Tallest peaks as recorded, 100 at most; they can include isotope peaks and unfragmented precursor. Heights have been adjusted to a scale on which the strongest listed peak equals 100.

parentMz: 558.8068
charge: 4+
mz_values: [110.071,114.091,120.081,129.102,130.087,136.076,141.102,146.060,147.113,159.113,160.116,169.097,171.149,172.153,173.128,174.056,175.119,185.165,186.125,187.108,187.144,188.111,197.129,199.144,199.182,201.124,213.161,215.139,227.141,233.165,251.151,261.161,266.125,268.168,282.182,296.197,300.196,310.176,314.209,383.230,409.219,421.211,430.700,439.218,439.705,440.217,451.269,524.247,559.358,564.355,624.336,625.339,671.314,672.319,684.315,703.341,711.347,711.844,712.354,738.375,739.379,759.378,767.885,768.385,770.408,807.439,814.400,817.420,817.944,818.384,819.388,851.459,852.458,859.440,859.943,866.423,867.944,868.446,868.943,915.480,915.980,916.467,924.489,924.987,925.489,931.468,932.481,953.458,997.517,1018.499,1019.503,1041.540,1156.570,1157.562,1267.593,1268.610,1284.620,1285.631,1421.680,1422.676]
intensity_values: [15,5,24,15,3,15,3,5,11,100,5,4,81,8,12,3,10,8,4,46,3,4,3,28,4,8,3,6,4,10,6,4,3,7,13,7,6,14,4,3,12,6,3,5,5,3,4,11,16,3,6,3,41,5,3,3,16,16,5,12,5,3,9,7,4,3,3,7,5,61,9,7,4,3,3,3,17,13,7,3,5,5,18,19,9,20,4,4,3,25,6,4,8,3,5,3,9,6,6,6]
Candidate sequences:
  VVSVLTVLHQDW[Trp->Kynurenin]LNGKEYK 0.90
Modifications: oxidation to kynurenine on W12; Theoretical neutral mass: 2231.1950 Da; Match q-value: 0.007; Precursor neutral mass: 2231.198 Da; Residues the ladder does not order: S3-V4, G15-K16
Fragment ions: 110.071 imm(H) | 129.102 y(1)-H2O | 130.087 y(1)-NH3 | 136.076 imm(Y) | 147.113 y(1) | 171.149 a(2) | 172.153 a(2) M+1 | 199.144 b(2) | 268.168 b(3)-H2O | 296.197 int. VLT-H2O | 310.176 y(2) | 314.209 int. VLT | 421.211 y(3)-H2O | 439.218 y(3) | 451.269 int. TVLH | 624.336 y(5) | 625.339 y(5) M+1 | 711.347 y(11)++ | 711.844 y(11)++ M+1 | 738.375 y(6) | 739.379 y(6) M+1 | 759.378 y(12)-NH3++ | 767.885 y(12)++ | 768.385 y(12)++ M+1 | 817.420 y(13)++ | 851.459 y(7) | 852.458 y(7) M+1 | 867.944 y(14)++ | 868.446 y(14)++ M+1 | 868.943 y(14)++ M+2 | 915.480 y(15)-H2O++ | 915.980 y(15)-NH3++ | 924.489 y(15)++ | 924.987 y(15)++ M+1 | 925.489 y(15)++ M+2 | 1041.540 y(8) | 1156.570 y(9) | 1267.593 y(10)-NH3 | 1284.620 y(10) | 1285.631 y(10) M+1 | 1421.680 y(11) | 1422.676 y(11) M+1

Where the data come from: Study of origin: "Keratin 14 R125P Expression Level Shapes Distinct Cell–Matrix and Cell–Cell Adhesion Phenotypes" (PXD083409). The sample material stems from Homo sapiens. Sample conditions: material: integrin adhesion complexes from keratinocytes; time: 72 h culture; extract: DTBP-crosslinked integrin adhesion complex isolation, in-gel trypsin digestion. The proteins underwent trypsin digestion. The instrument was Q Exactive HF.